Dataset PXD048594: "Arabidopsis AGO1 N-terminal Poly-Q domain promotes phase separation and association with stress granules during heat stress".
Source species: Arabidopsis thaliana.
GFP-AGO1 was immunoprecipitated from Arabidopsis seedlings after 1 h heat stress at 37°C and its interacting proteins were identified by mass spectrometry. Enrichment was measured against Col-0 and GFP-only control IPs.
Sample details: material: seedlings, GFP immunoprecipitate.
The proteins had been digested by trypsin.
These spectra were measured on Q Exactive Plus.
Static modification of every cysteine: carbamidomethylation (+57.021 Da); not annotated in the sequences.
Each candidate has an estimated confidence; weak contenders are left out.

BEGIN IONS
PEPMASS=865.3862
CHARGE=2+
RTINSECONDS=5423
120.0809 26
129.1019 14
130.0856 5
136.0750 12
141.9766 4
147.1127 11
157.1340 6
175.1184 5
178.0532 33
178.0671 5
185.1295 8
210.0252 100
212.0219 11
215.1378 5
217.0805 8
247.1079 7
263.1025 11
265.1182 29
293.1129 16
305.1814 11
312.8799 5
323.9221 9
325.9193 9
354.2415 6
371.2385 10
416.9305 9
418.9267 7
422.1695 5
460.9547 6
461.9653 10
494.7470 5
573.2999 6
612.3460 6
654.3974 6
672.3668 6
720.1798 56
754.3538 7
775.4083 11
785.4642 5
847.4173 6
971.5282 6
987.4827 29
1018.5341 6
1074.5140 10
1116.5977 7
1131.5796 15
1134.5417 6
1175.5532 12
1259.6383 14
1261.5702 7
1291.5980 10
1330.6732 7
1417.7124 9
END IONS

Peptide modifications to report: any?
No modifications to list.

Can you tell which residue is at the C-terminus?
Lysine, i.e. K.

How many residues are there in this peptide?
15 residues in total.

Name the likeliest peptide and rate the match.
* EYFDTSPDYGHLASK: secure

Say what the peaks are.
147.1127: y(1)
305.1814: y(3)
612.3460: y(6)
775.4083: y(7)
987.4827: y(9)
1074.5140: y(10)
293.1129: b(2)
129.1019: y(1)-H2O
130.0856: y(1)-NH3
422.1695: b(3)-H2O
265.1182: a(2)
120.0809: Imm-F
136.0750: Imm-Y

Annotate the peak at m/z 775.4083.
The ion y(7) gives the peak at m/z 775.4083; it corresponds to the last 7 residues (YGHLASK), charge 1+.

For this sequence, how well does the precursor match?
Calculation gives m/z 865.3888, hence an error of -3.1 ppm.

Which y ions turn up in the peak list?
y1, y3, y6, y7, y9 and y10.